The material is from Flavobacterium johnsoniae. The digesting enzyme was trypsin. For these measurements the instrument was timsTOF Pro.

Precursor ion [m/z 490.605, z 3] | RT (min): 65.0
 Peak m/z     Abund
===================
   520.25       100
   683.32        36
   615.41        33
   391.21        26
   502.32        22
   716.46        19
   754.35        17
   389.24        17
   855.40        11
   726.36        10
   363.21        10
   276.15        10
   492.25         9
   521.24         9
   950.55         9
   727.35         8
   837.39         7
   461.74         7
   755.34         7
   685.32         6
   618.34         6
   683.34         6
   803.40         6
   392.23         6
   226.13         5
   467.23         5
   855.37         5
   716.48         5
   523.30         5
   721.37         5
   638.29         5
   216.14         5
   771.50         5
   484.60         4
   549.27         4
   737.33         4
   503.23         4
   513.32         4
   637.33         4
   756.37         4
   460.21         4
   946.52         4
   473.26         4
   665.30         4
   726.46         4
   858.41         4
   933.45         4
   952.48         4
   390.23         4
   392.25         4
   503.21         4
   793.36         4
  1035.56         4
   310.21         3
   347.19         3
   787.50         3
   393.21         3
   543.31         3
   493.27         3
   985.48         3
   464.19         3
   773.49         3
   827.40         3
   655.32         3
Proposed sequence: RSFEYATILLEK
Confidence: 0.99
Formula: C68H108N16O20; Explained intensity: 67%; Cleavages seen: 8 of 11; Neutral mass: 1468.793 Da; Residues whose order the peaks leave open: R1-F3, E11-K12
Ions assigned: 276.15 -> y2 +EK | 389.24 -> y3 +L | 502.32 -> y4 +L | 615.41 -> y5 +I | 716.46 -> y6 +T | 787.50 -> y7 +A | 950.55 -> y8 +Y | 391.21 -> b3 +RSF | 520.25 -> b4 +E | 683.32 -> b5 +Y | 754.35 -> b6 +A | 855.40 -> b7 +T | 226.13 -> b2-H2O | 503.23 -> b4-NH3 | 665.30 -> b5-H2O | 737.33 -> b6-NH3 | 837.39 -> b7-H2O | 216.14 -> a2 | 363.21 -> a3 | 492.25 -> a4 | 655.32 -> a5 | 726.36 -> a6 | 827.40 -> a7 | 484.60 -> p-H2O+++